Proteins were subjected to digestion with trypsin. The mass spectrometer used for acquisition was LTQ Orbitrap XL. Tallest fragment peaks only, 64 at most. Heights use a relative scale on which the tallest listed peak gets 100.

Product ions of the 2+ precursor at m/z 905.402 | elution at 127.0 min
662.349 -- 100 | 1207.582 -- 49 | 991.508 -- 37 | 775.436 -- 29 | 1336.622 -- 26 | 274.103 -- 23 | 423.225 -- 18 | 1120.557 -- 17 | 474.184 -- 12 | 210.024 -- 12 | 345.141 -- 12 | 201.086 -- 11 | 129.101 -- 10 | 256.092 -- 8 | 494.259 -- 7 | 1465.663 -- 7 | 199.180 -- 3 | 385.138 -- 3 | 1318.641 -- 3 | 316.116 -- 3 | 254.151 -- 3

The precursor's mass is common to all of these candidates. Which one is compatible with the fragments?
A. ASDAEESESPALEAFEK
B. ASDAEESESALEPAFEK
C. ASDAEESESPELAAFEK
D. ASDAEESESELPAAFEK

Candidate D: ASDAEESESELPAAFEK.

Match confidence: firm, 99%
Fragment annotation: 423.225 [y3+], 494.259 [y4+], 662.349 [y6+], 775.436 [y7+], 991.508 [y9+], 1120.557 [y10+], 1207.582 [y11+], 1336.622 [y12+], 1465.663 [y13+], 274.103 [b3+], 345.141 [b4+], 474.184 [b5+], 129.101 [y1-H2O+], 256.092 [b3-H2O+], 201.086 [internal AE], 316.116 [internal DAE]